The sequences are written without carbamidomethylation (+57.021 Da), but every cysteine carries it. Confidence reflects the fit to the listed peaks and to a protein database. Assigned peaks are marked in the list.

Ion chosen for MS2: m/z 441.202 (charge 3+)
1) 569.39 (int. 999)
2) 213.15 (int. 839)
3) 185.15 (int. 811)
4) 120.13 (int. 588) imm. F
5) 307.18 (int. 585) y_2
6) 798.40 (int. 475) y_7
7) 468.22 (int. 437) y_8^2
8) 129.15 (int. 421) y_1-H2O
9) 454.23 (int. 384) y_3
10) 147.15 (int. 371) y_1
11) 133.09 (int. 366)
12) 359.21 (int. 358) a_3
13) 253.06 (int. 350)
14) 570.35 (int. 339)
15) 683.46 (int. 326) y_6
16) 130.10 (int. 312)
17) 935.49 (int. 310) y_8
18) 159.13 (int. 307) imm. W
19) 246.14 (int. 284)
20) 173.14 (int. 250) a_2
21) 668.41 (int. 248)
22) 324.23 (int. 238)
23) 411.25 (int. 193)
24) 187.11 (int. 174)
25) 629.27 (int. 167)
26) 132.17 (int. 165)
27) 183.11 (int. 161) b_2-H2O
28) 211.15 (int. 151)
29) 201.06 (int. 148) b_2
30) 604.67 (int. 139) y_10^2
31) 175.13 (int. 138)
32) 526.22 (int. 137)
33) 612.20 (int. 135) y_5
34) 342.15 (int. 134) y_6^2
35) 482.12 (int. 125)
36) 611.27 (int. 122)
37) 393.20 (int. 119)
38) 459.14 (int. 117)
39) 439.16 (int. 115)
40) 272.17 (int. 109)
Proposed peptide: LSWHDAGTFCK (prob. 99%)
Formula: C59H84N16O17S; Monoisotopic mass: 1320.5921 Da; Explained intensity: 46%; Bond coverage: 9 of 10; Organism: Prymnesium parvum

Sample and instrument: Origin (species): Prymnesium parvum. Recorded for this sample: strain: 12B1; material: lyophilized cell pellet; extract: tryptic peptides (urea/SDS lysate). Proteolysis: trypsin. For these measurements the instrument was Orbitrap Fusion and fragmentation was done by HCD. Fragments were measured at unit resolution, so match them within 0.5 m/z.